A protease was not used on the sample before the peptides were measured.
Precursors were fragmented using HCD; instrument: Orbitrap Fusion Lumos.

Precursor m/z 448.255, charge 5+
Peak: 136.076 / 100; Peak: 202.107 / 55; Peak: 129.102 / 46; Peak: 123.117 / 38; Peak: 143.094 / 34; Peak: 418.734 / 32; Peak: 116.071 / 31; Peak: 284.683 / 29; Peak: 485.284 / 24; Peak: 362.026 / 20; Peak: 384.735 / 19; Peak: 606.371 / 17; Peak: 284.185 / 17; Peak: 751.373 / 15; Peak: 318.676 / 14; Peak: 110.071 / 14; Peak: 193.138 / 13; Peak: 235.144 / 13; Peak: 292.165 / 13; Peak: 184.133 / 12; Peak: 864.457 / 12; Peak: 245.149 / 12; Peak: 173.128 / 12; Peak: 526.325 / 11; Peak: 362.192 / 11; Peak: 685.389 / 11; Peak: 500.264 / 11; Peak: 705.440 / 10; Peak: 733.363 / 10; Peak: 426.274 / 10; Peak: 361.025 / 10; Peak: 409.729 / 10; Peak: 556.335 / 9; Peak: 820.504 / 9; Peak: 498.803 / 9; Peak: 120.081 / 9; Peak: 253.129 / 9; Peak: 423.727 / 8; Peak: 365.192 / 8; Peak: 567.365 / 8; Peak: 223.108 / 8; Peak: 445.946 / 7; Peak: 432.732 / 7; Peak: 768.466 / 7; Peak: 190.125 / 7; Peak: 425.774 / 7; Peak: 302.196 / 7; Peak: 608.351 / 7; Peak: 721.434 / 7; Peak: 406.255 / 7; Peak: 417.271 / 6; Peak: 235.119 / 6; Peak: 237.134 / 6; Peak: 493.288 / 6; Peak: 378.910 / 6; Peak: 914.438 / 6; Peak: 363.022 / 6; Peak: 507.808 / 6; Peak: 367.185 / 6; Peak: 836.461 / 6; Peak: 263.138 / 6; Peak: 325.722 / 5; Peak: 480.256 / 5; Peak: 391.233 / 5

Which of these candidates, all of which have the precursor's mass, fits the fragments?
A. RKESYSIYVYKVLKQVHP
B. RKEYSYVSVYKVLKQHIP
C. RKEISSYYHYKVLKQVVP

Result: A, RKESYSIYVYKVLKQVHP.

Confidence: very high
Fragment assignments:
- y1, 116.071
- y2, 253.129
- y4, 480.256
- y5, 608.351
- y6, 721.434
- y7, 820.504
- y9²⁺, 556.335
- b6, 751.373
- b7, 864.457
- b7²⁺, 432.732
- y2-H2O, 235.119
- b6-H2O, 733.363
- b6-H2O²⁺, 367.185
- b7-H2O²⁺, 423.727
- a7, 836.461
- internal QVH, 365.192
- internal VYK, 391.233
- internal KQVH, 493.288
- Imm-H, 110.071
- Imm-Y, 136.076